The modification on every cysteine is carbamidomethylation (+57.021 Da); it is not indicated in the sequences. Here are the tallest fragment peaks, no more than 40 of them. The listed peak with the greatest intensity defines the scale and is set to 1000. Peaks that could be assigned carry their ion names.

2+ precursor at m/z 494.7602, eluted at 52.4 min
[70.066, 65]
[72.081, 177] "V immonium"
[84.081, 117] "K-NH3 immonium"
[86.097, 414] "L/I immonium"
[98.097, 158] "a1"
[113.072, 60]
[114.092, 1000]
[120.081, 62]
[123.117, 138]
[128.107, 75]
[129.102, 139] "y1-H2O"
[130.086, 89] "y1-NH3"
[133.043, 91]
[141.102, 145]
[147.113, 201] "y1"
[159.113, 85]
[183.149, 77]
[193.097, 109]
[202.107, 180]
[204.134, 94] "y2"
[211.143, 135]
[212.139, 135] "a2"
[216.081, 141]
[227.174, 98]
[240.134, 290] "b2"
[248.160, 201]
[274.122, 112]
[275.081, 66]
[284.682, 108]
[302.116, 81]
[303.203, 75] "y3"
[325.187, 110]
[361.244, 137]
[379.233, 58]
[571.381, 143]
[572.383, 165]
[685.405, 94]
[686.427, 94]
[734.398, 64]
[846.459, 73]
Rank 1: [+26.0157]-VNLAM[+15.9949]DVGK
Chance of being right: 0.90
Not ruled out: n/a
Modifications: an acetaldehyde adduct on the N-terminus and oxidation on M5 | Calculated monoisotopic mass: 987.5059 Da | Precursor error: -0.1 ppm | Backbone bonds with an ion: 4 of 8 | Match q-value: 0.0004 | Species: Mus musculus | Observed mass: 987.506 Da | Order taken from the database: V1-N2, L3-D6

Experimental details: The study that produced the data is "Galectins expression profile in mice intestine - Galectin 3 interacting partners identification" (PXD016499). Sample from Mus musculus. Sample details: strain: C57BL/6; material: jejunum enterocytes. The peptides result from digestion with trypsin. Fragmented by HCD.